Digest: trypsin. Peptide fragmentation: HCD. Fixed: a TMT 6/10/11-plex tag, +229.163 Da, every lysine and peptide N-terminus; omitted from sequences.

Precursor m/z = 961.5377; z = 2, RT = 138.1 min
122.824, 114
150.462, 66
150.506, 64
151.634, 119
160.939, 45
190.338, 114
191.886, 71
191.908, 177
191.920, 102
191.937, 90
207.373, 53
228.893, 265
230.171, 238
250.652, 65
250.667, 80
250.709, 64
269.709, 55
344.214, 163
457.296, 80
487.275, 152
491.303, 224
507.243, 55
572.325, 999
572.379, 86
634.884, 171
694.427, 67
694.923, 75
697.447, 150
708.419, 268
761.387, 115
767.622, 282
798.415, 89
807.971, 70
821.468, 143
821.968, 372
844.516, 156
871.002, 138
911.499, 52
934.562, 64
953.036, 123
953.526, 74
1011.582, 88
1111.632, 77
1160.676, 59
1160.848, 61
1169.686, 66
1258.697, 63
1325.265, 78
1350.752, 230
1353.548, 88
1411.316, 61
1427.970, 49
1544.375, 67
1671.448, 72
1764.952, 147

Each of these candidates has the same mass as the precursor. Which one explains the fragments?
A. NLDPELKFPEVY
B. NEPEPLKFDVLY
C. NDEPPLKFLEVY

A, sequence NLDPELKFPEVY. Matched b and y ions per candidate: 11 for A, 2 for B and 3 for C.

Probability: 99%
Marked peaks: 507.24 -> y4+ | 1350.75 -> y9+ | 344.21 -> b1+ | 457.30 -> b2+ | 572.33 -> b3+ | 798.42 -> b5+ | 911.50 -> b6+ | 634.88 -> b7++ | 708.42 -> b8++ | 821.47 -> b10++ | 871.00 -> b11++ | 697.45 -> internal PELK | 844.52 -> internal PELKF | 230.17 -> tag ion